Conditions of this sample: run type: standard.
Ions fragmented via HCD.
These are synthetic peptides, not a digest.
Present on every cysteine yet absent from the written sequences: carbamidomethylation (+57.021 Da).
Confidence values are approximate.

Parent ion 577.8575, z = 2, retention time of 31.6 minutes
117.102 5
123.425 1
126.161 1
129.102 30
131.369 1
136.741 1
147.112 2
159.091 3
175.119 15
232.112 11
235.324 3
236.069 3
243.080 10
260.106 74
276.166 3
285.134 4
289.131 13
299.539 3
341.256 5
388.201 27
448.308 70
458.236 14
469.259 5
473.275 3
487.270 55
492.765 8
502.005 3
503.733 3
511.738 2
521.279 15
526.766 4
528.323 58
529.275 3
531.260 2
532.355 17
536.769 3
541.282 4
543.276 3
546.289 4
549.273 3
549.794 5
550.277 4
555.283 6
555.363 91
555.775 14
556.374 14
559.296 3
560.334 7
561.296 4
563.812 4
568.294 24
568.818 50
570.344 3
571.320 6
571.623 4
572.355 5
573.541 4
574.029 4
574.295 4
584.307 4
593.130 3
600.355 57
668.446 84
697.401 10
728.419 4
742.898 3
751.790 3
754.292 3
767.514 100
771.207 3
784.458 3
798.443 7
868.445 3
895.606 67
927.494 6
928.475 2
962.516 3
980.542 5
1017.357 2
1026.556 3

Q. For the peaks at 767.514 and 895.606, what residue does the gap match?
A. That is a gap of 128.092, so it matches lysine (K) (residue mass 128.095).

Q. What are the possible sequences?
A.
1. VCKVIPLAVR (prob. 99%)

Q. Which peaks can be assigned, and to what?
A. y1 175.119, a2 232.112, b2 260.106, int. CK 289.131, int. KVI 341.256, b3 388.201, y8(2+) 448.308, b4-H2O 469.259, b4 487.270, y9(2+) 528.323, y5 555.363, a5 572.355, b5 600.355, y6 668.446, b6 697.401, y7 767.514, y8 895.606

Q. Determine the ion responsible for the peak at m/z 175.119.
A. mz=175.119; ion=y1; description=the last residue (R), charge 1+

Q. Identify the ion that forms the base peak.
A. The annotation at m/z 767.514 is y7, which stands for the last 7 residues (VIPLAVR), charge 1+.